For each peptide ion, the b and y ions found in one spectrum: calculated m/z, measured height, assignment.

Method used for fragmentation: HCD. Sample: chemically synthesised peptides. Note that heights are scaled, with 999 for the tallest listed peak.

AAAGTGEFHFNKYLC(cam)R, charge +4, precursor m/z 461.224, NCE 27
mz[136.074]=915 imm Y
mz[143.081]=999 b2
mz[175.119]=292 y1
mz[214.119]=104 b3
mz[306.152]=75 y4(2+)
mz[335.150]=92 y2
mz[370.200]=97 y5(2+)
mz[427.221]=92 y6(2+)
mz[429.209]=99 b6
mz[448.234]=362 y3
mz[490.903]=214 y11(3+)
mz[500.755]=239 y7(2+)
mz[524.586]=581 y12(3+)
mz[543.593]=577 y13(3+)
mz[567.272]=577 y14(3+)
mz[569.285]=234 y8(2+)
mz[590.951]=127 y15(3+)
mz[611.297]=266 y4
mz[642.819]=448 y9(2+)
mz[707.340]=111 y10(2+)
mz[735.851]=971 y11(2+)
mz[739.392]=222 y5
mz[786.375]=245 y12(2+)
mz[814.886]=405 y13(2+)

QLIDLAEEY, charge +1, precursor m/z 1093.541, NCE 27
mz[182.081]=71 y1
mz[242.150]=398 b2
mz[311.124]=65 y2
mz[355.234]=338 b3
mz[440.166]=73 y3
mz[470.261]=999 b4
mz[511.203]=71 y4
mz[583.345]=428 b5
mz[624.288]=64 y5
mz[654.382]=413 b6
mz[739.314]=52 y6
mz[783.425]=304 b7
mz[852.399]=46 y7
mz[912.467]=230 b8
mz[965.483]=4 y8

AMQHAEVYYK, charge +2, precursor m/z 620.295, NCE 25
mz[147.113]=508 y1
mz[203.085]=269 b2
mz[310.176]=595 y2
mz[331.143]=244 b3
mz[455.227]=290 y7(2+)
mz[468.202]=366 b4
mz[473.239]=306 y3
mz[519.256]=672 y8(2+)
mz[539.240]=230 b5
mz[572.308]=244 y4
mz[584.776]=450 y9(2+)
mz[668.282]=293 b6
mz[701.350]=279 y5
mz[767.350]=437 b7
mz[772.388]=745 y6
mz[909.446]=999 y7
mz[930.414]=734 b8
mz[1037.505]=357 y8
mz[1093.477]=390 b9

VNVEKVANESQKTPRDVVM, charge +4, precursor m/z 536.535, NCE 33
mz[150.058]=999 y1
mz[214.119]=431 b2
mz[249.127]=59 y2
mz[442.230]=114 b4
mz[508.939]=64 b14(3+)
mz[580.808]=119 y10(2+)
mz[599.315]=317 b16(3+)
mz[632.338]=221 b17(3+)
mz[644.007]=246 y17(3+)
mz[645.330]=86 y11(2+)
mz[663.854]=139 b12(2+)
mz[665.360]=179 b18(3+)
mz[682.021]=377 y18(3+)
mz[716.376]=256 y6
mz[737.870]=156 y13(2+)
mz[817.424]=158 y7
mz[851.451]=229 y15(2+)
mz[898.469]=200 b16(2+)
mz[915.973]=156 y16(2+)
mz[948.003]=113 b17(2+)

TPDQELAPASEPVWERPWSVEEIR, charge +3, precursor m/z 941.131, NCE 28
mz[175.119]=44 y1
mz[199.108]=41 b2
mz[314.135]=50 b3
mz[442.193]=89 b4
mz[571.236]=164 b5
mz[586.315]=106 y9(2+)
mz[650.836]=20 y10(2+)
mz[684.320]=117 b6
mz[743.875]=17 y11(2+)
mz[755.357]=165 b7
mz[841.936]=142 y13(2+)
mz[906.457]=23 y14(2+)
mz[923.447]=10 b9
mz[949.973]=52 y15(2+)
mz[985.492]=36 y16(2+)
mz[1034.018]=999 y17(2+)
mz[1069.537]=362 y18(2+)
mz[1126.079]=216 y19(2+)
mz[1139.521]=14 b11
mz[1171.622]=29 y9
mz[1190.600]=110 y20(2+)
mz[1254.630]=38 y21(2+)
mz[1312.143]=48 y22(2+)
mz[1650.765]=5 b15

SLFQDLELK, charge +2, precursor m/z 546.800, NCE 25
mz[147.113]=76 y1
mz[201.123]=734 b2
mz[260.197]=128 y2
mz[348.192]=107 b3
mz[373.208]=13 y6(2+)
mz[389.239]=59 y3
mz[446.742]=999 y7(2+)
mz[476.250]=21 b4
mz[502.324]=64 y4
mz[503.284]=66 y8(2+)
mz[591.277]=14 b5
mz[617.350]=239 y5
mz[704.361]=7 b6
mz[745.409]=315 y6
mz[833.404]=13 b7
mz[892.477]=898 y7
mz[946.488]=6 b8
mz[1005.562]=6 y8

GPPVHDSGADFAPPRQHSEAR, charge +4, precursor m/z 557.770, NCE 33
mz[155.081]=139 b2
mz[175.119]=37 y1
mz[246.156]=105 y2
mz[252.134]=24 b3
mz[345.664]=9 b7(2+)
mz[359.856]=147 y9(3+)
mz[409.693]=10 b9(2+)
mz[442.228]=10 y7(2+)
mz[462.231]=25 y4
mz[467.207]=75 b10(2+)
mz[488.262]=22 b5
mz[490.755]=129 y8(2+)
mz[539.281]=999 y9(2+)
mz[540.741]=22 b11(2+)
mz[574.800]=306 y10(2+)
mz[599.290]=9 y5
mz[626.626]=357 y17(3+)
mz[648.334]=243 y11(2+)
mz[659.649]=57 y18(3+)
mz[690.321]=17 b7
mz[692.000]=417 y19(3+)
mz[705.847]=174 y12(2+)
mz[724.351]=11 y20(3+)
mz[727.348]=12 y6
mz[741.366]=26 y13(2+)
mz[747.342]=23 b8
mz[769.877]=51 y14(2+)
mz[813.393]=112 y15(2+)
mz[818.379]=42 b9
mz[870.906]=152 y16(2+)
mz[933.406]=145 b10
mz[939.435]=81 y17(2+)
mz[1080.474]=30 b11
mz[1151.512]=30 b12

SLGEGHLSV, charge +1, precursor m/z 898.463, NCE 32
mz[201.123]=34 b2
mz[205.118]=7 y2
mz[258.145]=18 b3
mz[318.202]=15 y3
mz[387.187]=12 b4
mz[444.209]=13 b5
mz[455.261]=160 y4
mz[512.283]=148 y5
mz[581.268]=999 b6
mz[641.325]=38 y6
mz[694.352]=660 b7
mz[698.347]=162 y7
mz[781.384]=259 b8
mz[811.431]=18 y8

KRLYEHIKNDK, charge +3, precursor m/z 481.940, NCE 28
mz[147.113]=337 y1
mz[262.140]=75 y2
mz[376.183]=231 y3
mz[377.714]=312 y6(2+)
mz[414.230]=792 b6(2+)
mz[470.772]=316 b7(2+)
mz[504.278]=537 y4
mz[534.819]=181 b8(2+)
mz[591.841]=134 b9(2+)
mz[617.362]=507 y5
mz[649.354]=999 b10(2+)
mz[658.359]=805 y10(2+)
mz[690.393]=322 b5
mz[754.421]=62 y6
mz[827.452]=232 b6
mz[940.536]=105 b7